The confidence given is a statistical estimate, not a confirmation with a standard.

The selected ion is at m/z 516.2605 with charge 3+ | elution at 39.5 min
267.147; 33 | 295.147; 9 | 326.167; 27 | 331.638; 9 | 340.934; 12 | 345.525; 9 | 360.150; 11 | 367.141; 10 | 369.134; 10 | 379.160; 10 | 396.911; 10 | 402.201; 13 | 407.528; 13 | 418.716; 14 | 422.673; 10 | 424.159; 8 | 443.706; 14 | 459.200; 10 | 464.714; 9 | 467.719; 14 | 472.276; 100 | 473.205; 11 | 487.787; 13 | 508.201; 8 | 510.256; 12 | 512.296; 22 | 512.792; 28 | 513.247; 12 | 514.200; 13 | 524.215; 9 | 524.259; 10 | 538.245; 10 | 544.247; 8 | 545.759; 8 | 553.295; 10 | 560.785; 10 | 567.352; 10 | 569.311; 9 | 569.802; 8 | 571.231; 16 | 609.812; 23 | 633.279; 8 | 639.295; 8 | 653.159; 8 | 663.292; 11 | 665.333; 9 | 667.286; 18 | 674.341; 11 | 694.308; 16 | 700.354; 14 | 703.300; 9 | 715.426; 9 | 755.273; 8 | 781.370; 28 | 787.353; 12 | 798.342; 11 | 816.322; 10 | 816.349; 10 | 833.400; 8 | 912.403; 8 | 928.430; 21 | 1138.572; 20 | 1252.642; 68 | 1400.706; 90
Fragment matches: y4 (472.276), y11 (1252.642), a2 (267.147), y9²⁺ (512.296), y12²⁺ (700.354), parent-H2O³⁺ (510.256), b8-NH3²⁺ (473.205), y10-NH3²⁺ (560.785), y5-H2O (567.352), b9²⁺ (538.245), y10²⁺ (569.311), b2 (295.147), b4 (524.215), int. DNHG (424.159)
Possible identities:
- FFDNHGLMLPIDK, probability 90%
Formula: C72H107N17O19S | Calculated monoisotopic mass: 1545.7650 Da | Matched intensity: 32% | Protein match: FAD dependent oxidoreductase (CCNA_02683, A0A0H3CB78) | Protein positions: 189-201 | Protein's organism: Caulobacter vibrioides | Precursor neutral mass: 1545.760 Da

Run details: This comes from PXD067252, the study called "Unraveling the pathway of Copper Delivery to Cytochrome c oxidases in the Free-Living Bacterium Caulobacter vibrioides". The sample material stems from Caulobacter vibrioides NA1000. Experimental condition: strain: NA1000; material: whole cells. Proteolysis was carried out with trypsin. Spectrometer: timsTOF Pro.